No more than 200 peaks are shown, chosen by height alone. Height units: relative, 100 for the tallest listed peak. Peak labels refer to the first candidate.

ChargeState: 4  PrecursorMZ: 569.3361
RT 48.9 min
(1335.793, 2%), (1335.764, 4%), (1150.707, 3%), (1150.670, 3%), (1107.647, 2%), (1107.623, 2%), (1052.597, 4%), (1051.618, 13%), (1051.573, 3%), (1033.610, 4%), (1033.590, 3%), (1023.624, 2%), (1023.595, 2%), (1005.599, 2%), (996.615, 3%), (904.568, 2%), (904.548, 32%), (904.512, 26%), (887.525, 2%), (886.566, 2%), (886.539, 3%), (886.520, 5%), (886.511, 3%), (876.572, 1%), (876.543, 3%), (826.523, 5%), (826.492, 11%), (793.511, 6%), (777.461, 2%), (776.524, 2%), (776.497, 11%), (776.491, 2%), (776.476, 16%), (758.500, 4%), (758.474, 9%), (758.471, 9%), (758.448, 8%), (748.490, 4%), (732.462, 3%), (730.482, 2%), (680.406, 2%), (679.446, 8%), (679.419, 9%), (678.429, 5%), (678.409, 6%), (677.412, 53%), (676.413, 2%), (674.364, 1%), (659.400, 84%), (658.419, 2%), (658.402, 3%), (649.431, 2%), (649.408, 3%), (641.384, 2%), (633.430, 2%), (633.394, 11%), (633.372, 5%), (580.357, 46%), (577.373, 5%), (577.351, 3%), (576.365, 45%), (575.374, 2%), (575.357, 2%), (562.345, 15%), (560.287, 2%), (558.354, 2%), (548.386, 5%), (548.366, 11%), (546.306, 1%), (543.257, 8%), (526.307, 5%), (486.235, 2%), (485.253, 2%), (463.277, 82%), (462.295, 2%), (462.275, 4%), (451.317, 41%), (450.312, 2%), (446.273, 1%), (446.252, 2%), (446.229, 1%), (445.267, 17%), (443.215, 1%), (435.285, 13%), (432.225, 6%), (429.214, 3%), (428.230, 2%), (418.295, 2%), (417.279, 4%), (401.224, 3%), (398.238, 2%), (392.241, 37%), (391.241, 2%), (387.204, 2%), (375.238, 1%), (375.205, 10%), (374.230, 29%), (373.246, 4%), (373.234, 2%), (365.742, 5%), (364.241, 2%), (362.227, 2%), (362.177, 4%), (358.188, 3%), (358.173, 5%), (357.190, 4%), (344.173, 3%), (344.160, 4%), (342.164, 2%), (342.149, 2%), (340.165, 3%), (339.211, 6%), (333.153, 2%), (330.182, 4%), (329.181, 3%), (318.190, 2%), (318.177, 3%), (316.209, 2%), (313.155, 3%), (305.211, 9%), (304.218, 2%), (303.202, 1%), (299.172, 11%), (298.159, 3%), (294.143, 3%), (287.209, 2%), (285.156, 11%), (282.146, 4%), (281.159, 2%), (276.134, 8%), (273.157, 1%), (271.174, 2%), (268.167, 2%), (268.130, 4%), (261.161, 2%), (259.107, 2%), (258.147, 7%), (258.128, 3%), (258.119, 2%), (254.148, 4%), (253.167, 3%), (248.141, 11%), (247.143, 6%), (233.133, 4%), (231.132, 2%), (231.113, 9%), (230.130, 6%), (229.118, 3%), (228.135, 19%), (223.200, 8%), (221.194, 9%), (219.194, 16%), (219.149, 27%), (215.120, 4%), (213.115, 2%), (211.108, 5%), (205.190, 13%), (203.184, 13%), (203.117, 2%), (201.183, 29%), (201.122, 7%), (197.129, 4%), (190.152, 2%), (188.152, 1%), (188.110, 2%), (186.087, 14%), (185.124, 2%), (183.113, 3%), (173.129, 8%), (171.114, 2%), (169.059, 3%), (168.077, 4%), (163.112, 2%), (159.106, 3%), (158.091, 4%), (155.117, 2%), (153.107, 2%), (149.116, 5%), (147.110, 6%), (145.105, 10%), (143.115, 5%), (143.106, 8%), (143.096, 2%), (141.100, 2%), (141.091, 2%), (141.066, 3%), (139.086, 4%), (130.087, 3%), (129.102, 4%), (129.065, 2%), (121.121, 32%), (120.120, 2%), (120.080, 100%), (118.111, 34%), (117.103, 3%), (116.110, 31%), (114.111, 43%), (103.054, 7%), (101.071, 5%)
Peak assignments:
451.317 y1 +K[+304.2054]
580.357 y2 +E
679.419 y3 +V
826.492 y4 +F
996.615 y6 +GI
392.241 b1 +[+304.2054]-S
463.277 b2 +A
576.365 b3 +L
677.412 b4 +T
776.476 b5 +V
904.548 b6 +Q
1051.618 b7 +F
1150.670 b8 +V
1335.764 b10 +QG
562.345 y2-H2O
1107.623 y7-NH3
445.267 b2-H2O
558.354 b3-H2O
659.400 b4-H2O
758.471 b5-H2O
886.520 b6-H2O
1033.590 b7-H2O
435.285 a2
548.366 a3
876.543 a6
158.091 int. QG-CO
171.114 int. GI
173.129 int. TV-CO
183.113 int. TV-H2O
186.087 int. QG
201.122 int. TV
211.108 int. VE-H2O
219.149 int. FV-CO
228.135 int. VQ
229.118 int. VE
247.143 int. FV
248.141 int. QF-CO
276.134 int. QF
285.156 int. VQG
299.172 int. QGI
329.181 int. TVQ
398.238 int. VQGI
432.225 int. FVQG
101.071 Q immonium
305.211 whole tag
114.111 tag reporter
116.110 tag reporter
117.103 tag reporter
118.111 tag reporter
120.120 tag reporter
121.121 tag reporter
446.273 b2-H2O M+1
577.373 b3 M+1
887.525 b6-H2O M+1
Rank 1: [+304.2054]-SALTVQFVQGIFVEK[+304.2054]
ID confidence: 99%
Chemical formula: C92[13C]14H172N24[15N]2O28
Precursor error: -4.0 ppm
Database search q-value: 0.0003
Stretches of unproven order: none

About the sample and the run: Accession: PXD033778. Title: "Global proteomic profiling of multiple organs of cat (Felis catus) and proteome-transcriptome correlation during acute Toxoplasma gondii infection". In terms of species, the sample is from Felis catus. Proteolysis was carried out with trypsin. Acquisition instrument: TripleTOF 5600.